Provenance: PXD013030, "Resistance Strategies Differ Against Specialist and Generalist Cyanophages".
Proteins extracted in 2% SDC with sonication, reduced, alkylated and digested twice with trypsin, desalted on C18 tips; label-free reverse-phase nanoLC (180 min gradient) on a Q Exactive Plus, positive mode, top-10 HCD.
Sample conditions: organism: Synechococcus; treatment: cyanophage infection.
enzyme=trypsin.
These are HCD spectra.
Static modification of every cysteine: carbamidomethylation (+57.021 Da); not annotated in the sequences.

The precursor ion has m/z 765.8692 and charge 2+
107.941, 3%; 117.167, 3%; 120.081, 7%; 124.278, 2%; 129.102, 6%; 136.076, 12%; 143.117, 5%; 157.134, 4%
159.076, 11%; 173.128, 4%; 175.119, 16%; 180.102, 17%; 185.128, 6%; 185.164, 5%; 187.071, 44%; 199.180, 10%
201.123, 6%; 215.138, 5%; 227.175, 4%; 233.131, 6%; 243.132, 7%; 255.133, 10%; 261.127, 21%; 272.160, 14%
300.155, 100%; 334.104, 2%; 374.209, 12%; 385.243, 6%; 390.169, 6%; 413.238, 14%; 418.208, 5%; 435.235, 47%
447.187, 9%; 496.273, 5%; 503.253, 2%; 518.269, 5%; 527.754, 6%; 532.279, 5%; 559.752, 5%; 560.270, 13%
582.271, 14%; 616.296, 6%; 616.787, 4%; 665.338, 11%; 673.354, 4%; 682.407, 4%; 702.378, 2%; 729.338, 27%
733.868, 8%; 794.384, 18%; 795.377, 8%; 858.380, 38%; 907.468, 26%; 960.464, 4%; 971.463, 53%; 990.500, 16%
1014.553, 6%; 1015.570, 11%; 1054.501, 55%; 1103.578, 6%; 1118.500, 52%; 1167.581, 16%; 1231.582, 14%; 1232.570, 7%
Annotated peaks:
y1 +R 175.119
y3 +PY 435.235
y4 +M[Oxidation] 582.271
y5 +F 729.338
y6 +E 858.380
y7 +L 971.463
y8 +M[Oxidation] 1118.500
y8²⁺ 559.752
y9 +I 1231.582
y9²⁺ 616.296
b2 +DA 187.071
b3 +L 300.155
b4 +I 413.238
b5 +M[Oxidation] 560.270
b6 +L 673.354
y3-NH3 418.208
y4-CH4SO 518.269
y5-CH4SO 665.338
y6-CH4SO 794.384
y7-CH4SO 907.468
y8-CH4SO 1054.501
y8-CH4SO²⁺ 527.754
y9-CH4SO 1167.581
b5-CH4SO 496.273
a2 159.076
a3 272.160
a4 385.243
a5 532.279
precursor-CH4SO²⁺ 733.868
int(AL-CO) 157.134
int(AL) 185.128
int(LI-CO) 199.180
int(LE-CO) 215.138
int(LI) 227.175
int(IM[Oxidation]-CO) 233.131
int(LE) 243.132
int(IM[Oxidation]) 261.127
int(LIM[Oxidation]) 374.209
int(M[Oxidation]LE) 390.169
int(IM[Oxidation]LE) 503.253
Imm-F 120.081
Imm-Y 136.076
Proposed peptide: DALIM[Oxidation]LEFM[Oxidation]PYR 99%
Precursor mass error: -1.3 ppm
Backbone bonds with an ion: 9 of 11
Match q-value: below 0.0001
Observed mass: 1529.724 Da